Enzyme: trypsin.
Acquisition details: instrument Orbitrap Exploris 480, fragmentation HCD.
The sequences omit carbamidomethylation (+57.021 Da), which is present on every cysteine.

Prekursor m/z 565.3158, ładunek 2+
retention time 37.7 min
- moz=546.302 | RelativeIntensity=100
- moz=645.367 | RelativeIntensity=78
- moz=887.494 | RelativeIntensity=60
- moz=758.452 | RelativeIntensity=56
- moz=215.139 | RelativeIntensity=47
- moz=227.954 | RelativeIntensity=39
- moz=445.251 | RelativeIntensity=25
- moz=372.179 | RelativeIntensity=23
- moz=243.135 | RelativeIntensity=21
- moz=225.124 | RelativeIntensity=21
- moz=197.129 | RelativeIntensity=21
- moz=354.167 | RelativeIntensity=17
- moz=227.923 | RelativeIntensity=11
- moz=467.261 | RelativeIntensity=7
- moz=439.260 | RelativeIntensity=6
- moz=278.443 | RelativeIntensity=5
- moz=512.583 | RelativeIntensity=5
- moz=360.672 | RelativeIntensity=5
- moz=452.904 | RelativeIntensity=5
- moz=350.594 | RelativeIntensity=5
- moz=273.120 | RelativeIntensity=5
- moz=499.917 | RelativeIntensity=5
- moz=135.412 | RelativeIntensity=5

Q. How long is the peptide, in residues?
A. It contains 10 residues.

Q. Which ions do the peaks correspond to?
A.
mz,ion
546.302,y5+
645.367,y6+
887.494,y8+
758.452,y7+
215.139,a2+
445.251,y4+
372.179,b3+
243.135,b2+
225.124,b2-H2O+
354.167,b3-H2O+
273.120,internal-TGN

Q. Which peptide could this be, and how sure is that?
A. ELELVTGNVR [99%]

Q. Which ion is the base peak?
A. m/z 546.302, ion y5+, the last 5 residues (TGNVR), charge 1+.